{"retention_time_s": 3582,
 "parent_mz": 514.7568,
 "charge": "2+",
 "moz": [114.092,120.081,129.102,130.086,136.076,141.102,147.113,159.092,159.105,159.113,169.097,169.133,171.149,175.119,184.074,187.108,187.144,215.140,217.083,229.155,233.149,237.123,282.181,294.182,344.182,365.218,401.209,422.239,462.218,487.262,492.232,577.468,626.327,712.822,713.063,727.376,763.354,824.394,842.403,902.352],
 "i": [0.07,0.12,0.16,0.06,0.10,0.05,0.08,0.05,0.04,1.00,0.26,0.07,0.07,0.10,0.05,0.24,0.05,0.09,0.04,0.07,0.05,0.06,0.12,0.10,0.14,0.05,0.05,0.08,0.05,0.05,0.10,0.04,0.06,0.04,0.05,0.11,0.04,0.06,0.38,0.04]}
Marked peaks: {"147.11": "y1", "294.18": "y2", "365.22": "y3", "422.24": "y4", "626.33": "y6", "727.38": "y7", "842.40": "y8", "187.11": "b2", "129.10": "y1-H2O", "130.09": "y1-NH3", "824.39": "y8-H2O", "169.10": "b2-H2O", "159.11": "a2", "217.08": "int. DT", "120.08": "F immonium"}
Assignment: SVDTGFGAFK
Certainty: very strong, 99%
Modified residues: none
Chemical formula: C47H69N11O15
Error: +1.5 ppm
Intensity explained: 63%
Backbone bonds with an ion: 7 of 9
Species: Phaffia rhodozyma
Neutral mass: 1027.499 Da

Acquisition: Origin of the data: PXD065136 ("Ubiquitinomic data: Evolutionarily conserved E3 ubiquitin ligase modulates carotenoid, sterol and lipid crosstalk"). Organism of origin: Phaffia rhodozyma. The sample: strain: CBS 6938; material: cells; time: 12 h culture; extract: K-ε-GG ubiquitin remnant peptide enrichment. Peptides were produced with trypsin as the protease. Spectra from Q Exactive HF-X, fragmentation method HCD.